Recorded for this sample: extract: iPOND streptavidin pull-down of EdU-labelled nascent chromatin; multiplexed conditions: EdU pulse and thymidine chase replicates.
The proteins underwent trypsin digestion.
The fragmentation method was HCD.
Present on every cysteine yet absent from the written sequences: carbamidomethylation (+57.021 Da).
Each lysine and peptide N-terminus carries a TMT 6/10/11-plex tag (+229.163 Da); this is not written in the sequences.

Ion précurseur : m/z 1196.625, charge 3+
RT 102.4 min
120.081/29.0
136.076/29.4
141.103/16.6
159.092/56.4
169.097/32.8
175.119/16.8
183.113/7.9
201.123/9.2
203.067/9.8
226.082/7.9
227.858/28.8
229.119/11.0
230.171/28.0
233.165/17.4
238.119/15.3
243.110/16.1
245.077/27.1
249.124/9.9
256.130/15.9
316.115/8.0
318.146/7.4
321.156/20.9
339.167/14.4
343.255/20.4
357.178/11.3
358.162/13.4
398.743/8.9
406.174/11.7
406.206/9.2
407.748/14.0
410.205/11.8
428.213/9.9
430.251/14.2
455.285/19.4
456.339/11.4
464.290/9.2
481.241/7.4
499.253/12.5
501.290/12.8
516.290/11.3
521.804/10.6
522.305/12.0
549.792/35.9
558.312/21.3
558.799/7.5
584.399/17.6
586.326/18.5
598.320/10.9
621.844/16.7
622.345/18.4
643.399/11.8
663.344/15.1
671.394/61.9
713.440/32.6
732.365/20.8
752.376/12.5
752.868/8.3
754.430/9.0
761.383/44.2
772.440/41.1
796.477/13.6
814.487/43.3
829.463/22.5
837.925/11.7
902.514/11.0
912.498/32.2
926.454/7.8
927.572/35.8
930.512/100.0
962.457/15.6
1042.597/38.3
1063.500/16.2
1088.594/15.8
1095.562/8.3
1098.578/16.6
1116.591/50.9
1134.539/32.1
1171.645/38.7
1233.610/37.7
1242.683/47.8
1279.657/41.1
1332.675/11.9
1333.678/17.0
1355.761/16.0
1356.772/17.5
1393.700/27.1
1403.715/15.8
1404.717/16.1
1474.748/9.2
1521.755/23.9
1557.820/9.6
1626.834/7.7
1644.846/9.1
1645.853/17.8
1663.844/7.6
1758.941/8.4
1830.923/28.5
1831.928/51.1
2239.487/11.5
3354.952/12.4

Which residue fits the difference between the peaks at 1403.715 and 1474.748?
The residue matching the gap of 71.033 is alanine (A), residue mass 71.037.

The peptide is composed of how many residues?
Residue count: 32.

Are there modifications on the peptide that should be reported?
No, none to report.

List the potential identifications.
LLQETIDEALSDSLPASTAAVVATTESENNIR
Match confidence: 0.99

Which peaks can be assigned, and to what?
175.119: y1; 516.290: y4; 732.365: y6; 962.457: y8; 1063.500: y9; 1134.539: y10; 1233.610: y11; 1332.675: y12; 1403.715: y13; 1474.748: y14; 1830.923: y18; 343.255: b1; 456.339: b2; 584.399: b3; 713.440: b4; 814.487: b5; 927.572: b6; 1042.597: b7; 1171.645: b8; 1242.683: b9; 1355.761: b10; 1557.820: b12; 1644.846: b13; 796.477: b5-H2O; 1626.834: b13-H2O; 238.119: internal PAS-H2O; 256.130: internal PAS; 316.115: internal DEA; 357.178: internal PAST; 358.162: internal IDE; 428.213: internal PASTA; 499.253: internal PASTAA; 230.171: tag ion; 1333.678: y12 isotope; 1356.772: b10 isotope; 1404.717: y13 isotope; 1645.853: b13 isotope; 1831.928: y18 isotope

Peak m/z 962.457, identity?
m/z 962.457 is assigned as y8, that is, the last 8 residues (TESENNIR), charge 1+.

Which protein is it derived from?
LD15904p (pzg, Q9VP57), residues 460 to 491.

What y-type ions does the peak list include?
y1, y4, y6, y8, y9, y10, y11, y12, y13, y14 and y18.